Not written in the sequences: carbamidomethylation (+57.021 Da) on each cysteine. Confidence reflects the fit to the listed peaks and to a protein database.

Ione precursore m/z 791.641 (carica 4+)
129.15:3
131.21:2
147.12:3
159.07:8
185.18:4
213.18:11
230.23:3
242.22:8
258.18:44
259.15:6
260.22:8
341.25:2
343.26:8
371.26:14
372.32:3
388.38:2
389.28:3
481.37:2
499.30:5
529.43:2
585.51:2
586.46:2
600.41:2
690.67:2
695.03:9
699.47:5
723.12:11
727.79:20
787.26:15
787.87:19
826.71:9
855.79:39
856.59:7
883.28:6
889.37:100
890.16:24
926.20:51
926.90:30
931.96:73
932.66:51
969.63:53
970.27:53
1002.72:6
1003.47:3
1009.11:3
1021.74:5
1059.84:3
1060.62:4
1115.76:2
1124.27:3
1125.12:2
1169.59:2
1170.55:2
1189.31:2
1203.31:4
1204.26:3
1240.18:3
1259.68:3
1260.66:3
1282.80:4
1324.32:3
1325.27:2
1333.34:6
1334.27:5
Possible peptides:
1. TGVIQTSTEQSFSKEDQKGQEHTIDELK (0.99)
Modifications: none; Share of listed intensity explained: 55%; From protein: Microtubule-associated protein 2 (Map2, P20357); Precursor neutral mass: 3162.535 Da; Residues the ladder does not order: T1-G2, S7-E9, Q10-K18, G19-Q20, E21-D25
Ions assigned: {"129.15": "y1-H2O", "147.12": "y1", "159.07": "b2", "230.23": "a3", "242.22": "y2-H2O", "258.18": "b3", "260.22": "y2", "343.26": "a4", "371.26": "b4", "389.28": "y3", "499.30": "b5", "585.51": "y10 2+", "727.79": "b20 3+", "787.26": "parent-H2O 4+", "826.71": "y21 3+ or y14-H2O 2+", "855.79": "y22 3+", "889.37": "y23 3+", "931.96": "y24 3+", "969.63": "y25 3+", "1124.27": "y19 2+", "1169.59": "y10", "1170.55": "y10 isotope", "1282.80": "y22 2+", "1324.32": "y23-H2O 2+", "1333.34": "y23 2+"}

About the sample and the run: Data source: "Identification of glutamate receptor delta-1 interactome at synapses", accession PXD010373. This sample is of Mus musculus origin. The study maps proteins that bind the glutamate receptor delta-1 (GluD1) at developing synapses, to explain how it organises inhibitory synapses. GluD1 was immunoprecipitated from synaptic membrane fractions of postnatal day 15 mouse brains in three independent replicates, each compared with a control pull-down using total rabbit IgG. Sample conditions: strain: Swiss; material: brain synaptic membrane fraction; time: postnatal day 15; extract: immunoprecipitation, on-bead tryptic digest. The digesting enzyme was trypsin. Fragmentation was carried out by HCD, with Orbitrap Fusion Lumos as the instrument. The fragment scans are low resolution (about ±0.5 m/z).